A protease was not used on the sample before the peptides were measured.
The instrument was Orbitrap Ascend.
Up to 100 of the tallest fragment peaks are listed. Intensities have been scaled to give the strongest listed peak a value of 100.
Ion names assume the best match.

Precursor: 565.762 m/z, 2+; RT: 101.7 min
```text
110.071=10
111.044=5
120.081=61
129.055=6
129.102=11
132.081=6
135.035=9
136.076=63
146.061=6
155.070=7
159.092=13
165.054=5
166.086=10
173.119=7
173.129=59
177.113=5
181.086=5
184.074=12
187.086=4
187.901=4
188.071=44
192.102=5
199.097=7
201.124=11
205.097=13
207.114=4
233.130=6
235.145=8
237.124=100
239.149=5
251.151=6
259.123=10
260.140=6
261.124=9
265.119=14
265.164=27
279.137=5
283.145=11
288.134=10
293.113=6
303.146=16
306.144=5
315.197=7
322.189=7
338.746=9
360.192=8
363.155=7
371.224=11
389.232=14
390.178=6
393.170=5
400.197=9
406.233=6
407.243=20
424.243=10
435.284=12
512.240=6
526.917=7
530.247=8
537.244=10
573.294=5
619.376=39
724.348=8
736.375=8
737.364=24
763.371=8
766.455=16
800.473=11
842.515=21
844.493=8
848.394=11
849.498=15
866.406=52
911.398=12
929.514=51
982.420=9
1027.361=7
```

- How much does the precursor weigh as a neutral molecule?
  1129.509 Da, from (m/z − 1.00728) × 2.

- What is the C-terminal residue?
  Phenylalanine [F].

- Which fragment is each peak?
  y1 +F 166.086, y2 +H 303.146, y3 +S 390.178, y4 +F 537.244, y6 +SI 737.364, y7 +E 866.406, b2 +TY 265.119, y7-H2O 848.394, a2 237.124, immonium H 110.071, immonium F 120.081, immonium Y 136.076

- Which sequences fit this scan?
  TYESIFSHF
Match confidence: 0.99

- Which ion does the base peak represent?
  m/z 237.124, ion a2, the first 2 residues (TY), charge 1+, minus CO.